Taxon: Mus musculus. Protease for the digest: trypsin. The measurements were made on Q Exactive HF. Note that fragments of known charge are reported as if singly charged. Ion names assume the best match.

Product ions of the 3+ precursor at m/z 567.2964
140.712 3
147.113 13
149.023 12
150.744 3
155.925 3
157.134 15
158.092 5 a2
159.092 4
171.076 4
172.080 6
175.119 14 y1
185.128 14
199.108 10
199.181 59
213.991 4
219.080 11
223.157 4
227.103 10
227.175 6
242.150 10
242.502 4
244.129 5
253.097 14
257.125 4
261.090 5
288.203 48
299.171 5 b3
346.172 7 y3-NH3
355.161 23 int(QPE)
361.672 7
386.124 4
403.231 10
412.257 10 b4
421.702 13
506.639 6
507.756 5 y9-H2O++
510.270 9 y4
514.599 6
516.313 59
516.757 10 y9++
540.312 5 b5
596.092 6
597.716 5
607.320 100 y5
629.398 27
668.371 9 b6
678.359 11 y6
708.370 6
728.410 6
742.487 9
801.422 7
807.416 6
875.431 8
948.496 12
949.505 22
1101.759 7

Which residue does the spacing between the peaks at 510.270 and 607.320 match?
Delta = 97.050; match: proline (P) (residue mass 97.053).

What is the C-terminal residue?
The residue is arginine (R).

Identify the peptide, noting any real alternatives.
QGLLQQPEQAPFTSR
How sure: 99%